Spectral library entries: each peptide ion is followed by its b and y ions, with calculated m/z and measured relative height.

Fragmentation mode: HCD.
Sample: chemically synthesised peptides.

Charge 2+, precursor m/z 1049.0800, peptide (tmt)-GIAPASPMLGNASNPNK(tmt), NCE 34
287.192 17 b1
376.276 22 y1
400.276 63 b2
471.313 100 b3
490.319 3 y2
568.366 5 b4
587.371 87 y3
639.403 25 b5
686.366 6 y11++
701.414 16 y4
726.435 36 b6
729.882 2 y12++
788.446 16 y5
813.927 6 y14++
849.446 3 y15++
859.484 8 y6
954.528 8 b8
973.526 5 y7
1030.548 17 y8
1067.612 10 b9
1124.634 3 b10
1143.632 6 y9
1238.677 5 b11
1274.672 2 y10
1309.714 3 b12
1371.725 19 y11
1396.746 3 b13
1458.757 6 y12
1510.789 10 b14
1626.847 11 y14
1697.884 3 y15

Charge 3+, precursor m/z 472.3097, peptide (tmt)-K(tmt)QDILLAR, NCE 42
175.119 43 y1
246.156 6 y2
294.218 3 b1++
358.247 3 b2++
359.240 6 y3
415.760 100 b3++
472.302 33 b4++
528.845 20 b5++
585.408 25 y5
587.428 1 b1
700.435 3 y6
828.494 5 y7
830.514 3 b3
1056.682 1 b5

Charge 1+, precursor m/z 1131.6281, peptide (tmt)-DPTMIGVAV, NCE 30
345.197 66 b1
442.250 3 b2
458.297 2 y5
543.298 20 b3
674.338 76 b4
787.422 100 b5
844.444 63 b6
943.512 87 b7
1014.549 45 b8

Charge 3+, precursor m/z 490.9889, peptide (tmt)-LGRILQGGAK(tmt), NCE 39
252.671 3 y3++
278.692 28 b3++
335.234 3 b4++
343.254 18 b1
376.276 100 y1
391.776 8 b5++
400.276 6 b2
447.313 20 y2
455.805 16 b6++
484.316 5 b7++
504.334 27 y3
512.827 9 b8++
556.377 6 b3
561.356 98 y4
564.856 24 y9++
689.414 26 y5
782.545 3 b5
802.498 9 y6
910.604 4 b6
915.582 6 y7

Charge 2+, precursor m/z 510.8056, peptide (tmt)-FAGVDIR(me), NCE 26
189.135 4 y1
302.219 100 y2
377.239 3 b1
448.276 2 b2
604.366 1 b4
644.373 1 y6
719.393 71 b5
832.477 2 b6

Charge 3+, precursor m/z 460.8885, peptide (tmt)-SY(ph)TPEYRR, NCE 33
166.114 5 y2++
175.119 36 y1
247.645 100 y3++
312.167 7 y4++
317.202 9 b1
331.220 4 y2
360.693 32 y5++
411.217 5 y6++
494.283 4 y3
532.732 4 y7++
560.232 25 b2
603.773 23 b7++
661.280 44 b3
720.379 7 y5
887.375 26 b5

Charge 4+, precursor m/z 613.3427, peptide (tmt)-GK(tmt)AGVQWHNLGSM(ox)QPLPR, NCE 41
175.119 5 y1
272.172 12 y2
322.728 1 b2++
358.247 1 b3++
385.256 1 y3
386.758 13 b4++
436.292 29 b5++
441.596 6 b8+++
479.610 19 b9+++
482.309 18 y4
500.321 100 b6++
517.305 2 b10+++
536.312 4 b11+++
565.323 1 b12+++
593.361 30 b7++
610.367 4 y5
614.335 16 b13+++
661.890 3 b8++
718.912 3 b9++
772.508 1 b4
871.577 3 b5
901.456 3 y8
999.635 4 b6

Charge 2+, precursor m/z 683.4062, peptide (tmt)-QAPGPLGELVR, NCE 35
175.119 46 y1
274.187 4 y2
358.229 100 b1
387.271 21 y3
429.266 86 b2
469.277 3 y9++
516.314 1 y4
526.319 3 b3
573.336 5 y5
583.340 23 b4
686.420 1 y6
783.472 5 y7
793.477 8 b6
840.494 7 y8
850.498 6 b7
937.547 66 y9
979.541 18 b8
1008.584 28 y10
1092.625 8 b9
1191.693 7 b10

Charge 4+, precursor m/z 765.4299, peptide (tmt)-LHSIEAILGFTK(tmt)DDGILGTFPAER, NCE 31
175.119 2 y1
240.660 1 b2++
284.176 4 b3++
340.718 5 b4++
405.240 26 b5++
440.758 100 b6++
472.251 8 y4
480.313 2 b2
497.300 27 b7++
553.842 7 b8++
567.345 4 b3
582.353 7 b9++
619.320 4 y5
680.429 3 b4
686.054 1 b15+++
689.375 1 y17+++
706.411 1 b11++
720.367 4 y6
777.389 20 y7
809.472 4 b5
824.449 5 y13++
831.458 1 y21+++
874.973 10 y14++
880.509 14 b6
890.473 14 y8
948.507 14 y15++
977.018 73 y16++
993.593 10 b7
1000.067 1 b14++
1028.578 5 b15++
1033.560 34 y17++
1060.579 6 y10
1085.120 6 b16++
1090.102 5 y18++
1106.677 2 b8
1125.620 4 y19++
1141.662 1 b17++
1163.699 2 b9
1175.605 2 y11
1190.141 4 y20++
1290.632 2 y12